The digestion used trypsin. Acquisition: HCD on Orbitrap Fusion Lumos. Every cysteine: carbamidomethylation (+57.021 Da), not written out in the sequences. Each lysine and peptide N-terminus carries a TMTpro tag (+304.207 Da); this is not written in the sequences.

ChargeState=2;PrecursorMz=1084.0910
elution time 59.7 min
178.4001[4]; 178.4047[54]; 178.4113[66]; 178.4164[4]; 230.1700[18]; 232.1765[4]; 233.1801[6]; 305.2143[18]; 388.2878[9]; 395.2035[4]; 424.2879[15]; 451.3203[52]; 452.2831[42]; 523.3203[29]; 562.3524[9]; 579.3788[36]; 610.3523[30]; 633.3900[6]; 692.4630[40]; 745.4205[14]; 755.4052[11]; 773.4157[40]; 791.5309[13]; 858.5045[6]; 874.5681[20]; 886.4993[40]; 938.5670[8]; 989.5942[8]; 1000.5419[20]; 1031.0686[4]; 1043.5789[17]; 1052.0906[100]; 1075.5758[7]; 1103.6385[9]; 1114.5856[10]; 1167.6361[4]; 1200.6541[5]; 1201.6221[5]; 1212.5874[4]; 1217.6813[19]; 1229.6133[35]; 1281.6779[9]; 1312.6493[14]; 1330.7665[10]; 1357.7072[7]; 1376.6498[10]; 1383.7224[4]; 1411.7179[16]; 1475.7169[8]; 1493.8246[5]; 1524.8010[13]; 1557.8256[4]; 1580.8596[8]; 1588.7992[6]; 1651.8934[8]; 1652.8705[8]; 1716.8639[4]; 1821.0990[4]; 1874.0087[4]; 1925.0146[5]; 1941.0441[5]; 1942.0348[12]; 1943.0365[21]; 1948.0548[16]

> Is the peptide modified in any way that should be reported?
Yes. On the peptide: oxidation on M9.

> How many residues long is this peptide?
It contains 13 residues.

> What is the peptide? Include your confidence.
{"FASYINNDM(+15.99)VLQK": 0.99}

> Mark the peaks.
- 305.21: cleaved tag
- 424.29: a1
- 451.32: y1
- 452.28: b1
- 523.32: b2
- 562.35: y2-17
- 579.38: y2
- 610.35: b3
- 692.46: y3
- 745.42: a4
- 755.41: b4-18
- 773.42: b4
- 791.53: y4
- 858.50: a5
- 874.57: y5-64
- 886.50: b5
- 938.57: y5
- 989.59: y6-64
- 1000.54: b6
- 1052.09: prec-64^2
- 1075.58: prec-17^2
- 1103.64: y7-64
- 1114.59: b7
- 1167.64: y7
- 1201.62: a8
- 1212.59: b8-17
- 1217.68: y8-64
- 1229.61: b8
- 1281.68: y8
- 1312.65: b9-64
- 1330.77: y9-64
- 1376.65: b9
- 1411.72: b10-64
- 1475.72: b10
- 1493.82: y10-64
- 1524.80: b11-64
- 1557.83: y10
- 1580.86: y11-64
- 1588.80: b11
- 1651.89: y12-64
- 1652.87: b12-64
- 1716.86: b12

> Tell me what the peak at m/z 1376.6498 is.
It is b9 at m/z 1376.6498: the first 9 residues (FASYINNDM), charge 1+.

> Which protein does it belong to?
Sialate O-acetylesterase (SIAE, Q9HAT2), residues 28 to 40.

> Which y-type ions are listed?
y1, y2, y3, y4, y5, y7, y8 and y10.